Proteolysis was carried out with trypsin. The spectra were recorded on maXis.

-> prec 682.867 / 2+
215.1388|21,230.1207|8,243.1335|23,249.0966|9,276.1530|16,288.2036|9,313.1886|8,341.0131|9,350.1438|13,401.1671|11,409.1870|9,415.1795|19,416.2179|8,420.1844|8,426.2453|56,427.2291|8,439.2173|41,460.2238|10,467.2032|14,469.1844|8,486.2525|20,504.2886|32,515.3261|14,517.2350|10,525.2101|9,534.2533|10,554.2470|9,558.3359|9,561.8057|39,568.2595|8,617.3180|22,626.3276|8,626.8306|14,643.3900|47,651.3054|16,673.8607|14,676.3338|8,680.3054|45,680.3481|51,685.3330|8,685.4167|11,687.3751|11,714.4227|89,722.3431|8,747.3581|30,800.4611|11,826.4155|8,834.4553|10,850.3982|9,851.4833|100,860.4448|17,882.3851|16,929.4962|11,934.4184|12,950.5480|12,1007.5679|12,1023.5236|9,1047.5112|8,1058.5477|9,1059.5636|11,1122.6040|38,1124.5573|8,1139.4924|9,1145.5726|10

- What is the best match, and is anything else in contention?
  {"IEDGVHAQNLIR": "99%"}

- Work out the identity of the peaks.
  y2 = 288.2036 | y4 = 515.3261 | y5 = 643.3900 | y6 = 714.4227 | y7 = 851.4833 | y7++ = 426.2453 | y8 = 950.5480 | y9 = 1007.5679 | y9++ = 504.2886 | y10 = 1122.6040 | y10++ = 561.8057 | y11++ = 626.3276 | b2 = 243.1335 | b4 = 415.1795 | b6 = 651.3054 | b7 = 722.3431 | b8 = 850.3982 | y7-NH3 = 834.4553 | y11-H2O++ = 617.3180 | a2 = 215.1388 | precursor-H2O++ = 673.8607 | internal-EDGV = 401.1671 | internal-AQNL = 427.2291

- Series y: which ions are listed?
  y2, y4, y5, y6, y7, y8, y9, y10 and y11.